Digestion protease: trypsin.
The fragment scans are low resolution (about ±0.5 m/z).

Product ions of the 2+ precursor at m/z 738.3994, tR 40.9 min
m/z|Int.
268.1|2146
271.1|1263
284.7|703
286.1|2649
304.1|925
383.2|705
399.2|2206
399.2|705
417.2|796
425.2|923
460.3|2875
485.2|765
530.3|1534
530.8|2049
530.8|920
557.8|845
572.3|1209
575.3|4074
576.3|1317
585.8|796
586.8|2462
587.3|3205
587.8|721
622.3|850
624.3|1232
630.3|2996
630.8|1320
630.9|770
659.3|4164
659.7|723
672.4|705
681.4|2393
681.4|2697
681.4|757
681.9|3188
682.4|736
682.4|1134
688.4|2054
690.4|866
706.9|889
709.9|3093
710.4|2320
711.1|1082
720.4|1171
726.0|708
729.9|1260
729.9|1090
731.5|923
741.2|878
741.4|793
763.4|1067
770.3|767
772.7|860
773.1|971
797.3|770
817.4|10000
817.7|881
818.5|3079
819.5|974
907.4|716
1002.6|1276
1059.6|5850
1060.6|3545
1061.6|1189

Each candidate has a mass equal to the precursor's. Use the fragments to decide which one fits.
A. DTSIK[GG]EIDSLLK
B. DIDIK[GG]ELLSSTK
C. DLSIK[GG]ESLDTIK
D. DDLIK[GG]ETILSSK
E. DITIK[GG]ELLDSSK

Answer: A
Matched b and y ion counts: 12 for A, 2 for B, 2 for C, 1 for D and 2 for E.

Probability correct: 99%
Ions assigned: 286.1 b3-H2O+ | 304.1 b3+ | 399.2 b4-H2O+ | 417.2 b4+ | 460.3 y4+ | 530.3 y8++ | 575.3 y5+ | 576.3 y5+ isotope | 587.3 y9++ | 630.3 y10++ | 659.3 b5+ | 688.4 y6+ | 770.3 b6-H2O+ | 817.4 y7+ | 1059.6 y8+ | 1060.6 y8+ isotope